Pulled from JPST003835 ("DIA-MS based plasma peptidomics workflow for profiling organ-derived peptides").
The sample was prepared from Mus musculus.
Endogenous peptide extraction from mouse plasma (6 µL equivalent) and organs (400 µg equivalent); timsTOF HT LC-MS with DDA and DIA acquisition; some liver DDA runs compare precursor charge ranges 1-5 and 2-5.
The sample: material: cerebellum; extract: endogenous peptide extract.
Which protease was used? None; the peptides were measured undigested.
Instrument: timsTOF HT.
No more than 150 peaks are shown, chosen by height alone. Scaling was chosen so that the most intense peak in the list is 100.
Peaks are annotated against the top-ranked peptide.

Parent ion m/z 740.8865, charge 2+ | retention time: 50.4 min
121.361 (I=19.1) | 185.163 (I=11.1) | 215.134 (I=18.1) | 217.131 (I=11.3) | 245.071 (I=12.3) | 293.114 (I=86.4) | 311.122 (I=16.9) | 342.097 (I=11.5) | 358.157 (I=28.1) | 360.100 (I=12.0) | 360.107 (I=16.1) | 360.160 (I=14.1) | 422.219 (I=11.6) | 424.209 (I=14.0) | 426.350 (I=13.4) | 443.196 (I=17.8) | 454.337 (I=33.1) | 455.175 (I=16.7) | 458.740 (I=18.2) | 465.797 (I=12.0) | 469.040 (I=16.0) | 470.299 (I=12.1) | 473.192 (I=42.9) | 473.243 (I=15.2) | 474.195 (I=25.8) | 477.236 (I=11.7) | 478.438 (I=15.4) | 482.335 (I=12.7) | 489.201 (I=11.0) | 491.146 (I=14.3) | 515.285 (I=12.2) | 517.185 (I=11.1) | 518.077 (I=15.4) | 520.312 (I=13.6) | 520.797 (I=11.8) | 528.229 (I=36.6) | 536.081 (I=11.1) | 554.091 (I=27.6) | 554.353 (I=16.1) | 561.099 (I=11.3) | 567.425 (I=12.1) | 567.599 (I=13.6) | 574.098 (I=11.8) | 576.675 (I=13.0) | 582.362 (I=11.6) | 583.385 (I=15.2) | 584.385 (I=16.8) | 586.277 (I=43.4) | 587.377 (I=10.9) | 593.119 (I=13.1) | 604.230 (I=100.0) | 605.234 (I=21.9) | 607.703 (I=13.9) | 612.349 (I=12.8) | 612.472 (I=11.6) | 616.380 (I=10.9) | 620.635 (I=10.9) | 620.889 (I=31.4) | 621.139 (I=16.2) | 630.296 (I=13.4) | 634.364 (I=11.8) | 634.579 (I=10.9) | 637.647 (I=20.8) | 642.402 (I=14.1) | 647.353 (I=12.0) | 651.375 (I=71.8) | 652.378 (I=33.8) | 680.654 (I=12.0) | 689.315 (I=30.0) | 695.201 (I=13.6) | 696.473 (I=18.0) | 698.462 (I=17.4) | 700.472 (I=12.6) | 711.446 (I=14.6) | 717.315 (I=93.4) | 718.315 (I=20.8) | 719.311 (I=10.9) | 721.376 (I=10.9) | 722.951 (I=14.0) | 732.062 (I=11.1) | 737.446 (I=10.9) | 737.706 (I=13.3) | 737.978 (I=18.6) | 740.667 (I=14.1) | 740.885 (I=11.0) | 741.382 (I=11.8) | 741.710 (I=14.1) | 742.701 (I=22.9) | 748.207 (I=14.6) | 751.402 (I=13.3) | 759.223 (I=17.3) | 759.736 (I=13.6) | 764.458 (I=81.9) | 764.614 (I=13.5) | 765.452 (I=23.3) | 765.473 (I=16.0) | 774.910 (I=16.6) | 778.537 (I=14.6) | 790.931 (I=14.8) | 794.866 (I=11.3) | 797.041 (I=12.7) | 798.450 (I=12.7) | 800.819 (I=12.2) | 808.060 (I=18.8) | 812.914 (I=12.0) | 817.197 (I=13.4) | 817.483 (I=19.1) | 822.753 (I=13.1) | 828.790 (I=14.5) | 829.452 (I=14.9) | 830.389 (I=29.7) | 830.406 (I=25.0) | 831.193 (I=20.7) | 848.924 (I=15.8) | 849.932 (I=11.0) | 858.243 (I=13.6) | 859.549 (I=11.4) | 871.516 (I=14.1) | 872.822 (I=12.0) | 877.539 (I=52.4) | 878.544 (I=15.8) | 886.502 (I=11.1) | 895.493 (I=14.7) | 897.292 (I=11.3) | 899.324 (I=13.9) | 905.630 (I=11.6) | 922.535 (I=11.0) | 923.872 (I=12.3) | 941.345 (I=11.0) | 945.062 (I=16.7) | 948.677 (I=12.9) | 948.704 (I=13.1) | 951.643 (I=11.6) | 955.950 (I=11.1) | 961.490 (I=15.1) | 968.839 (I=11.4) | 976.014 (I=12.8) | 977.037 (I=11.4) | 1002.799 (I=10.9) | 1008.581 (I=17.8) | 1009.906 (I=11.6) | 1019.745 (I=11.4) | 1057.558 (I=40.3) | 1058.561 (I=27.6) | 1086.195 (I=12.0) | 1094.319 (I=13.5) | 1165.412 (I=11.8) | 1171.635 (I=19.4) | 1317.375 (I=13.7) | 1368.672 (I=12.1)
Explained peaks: 311.122: y(2) +EY, 424.209: y(3) +L, 651.375: y(5) +KV, 764.458: y(6) +L, 877.539: y(7) +L, 1008.581: y(8) +M, 358.157: b(3) +LDE, 473.192: b(4) +D, 604.230: b(5) +M, 717.315: b(6) +L, 830.389: b(7) +L, 1057.558: b(9) +KV, 293.114: y(2)-18, 455.175: b(4)-18, 689.315: a(6), 740.885: prec^2, 360.107: DED internal, 360.160: DML internal, 454.337: LLKV internal, 470.299: KVLE internal, 473.243: DMLL internal, 489.201: EDML internal, 491.146: DEDM internal, 474.195: b(4) isotope, 605.234: b(5) isotope, 652.378: y(5) isotope, 718.315: b(6) isotope, 741.382: prec^2 isotope, 878.544: y(7) isotope, 1058.561: b(9) isotope
ID: LDEDMLLKVLEY [99%]
Chemical formula: C67H109N13O22S
Theoretical neutral mass: 1479.7531 Da
Matched intensity: 37%
Backbone bonds with an ion: 7 of 11
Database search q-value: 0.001
Source protein: Secretogranin-2 (Scg2, Q03517)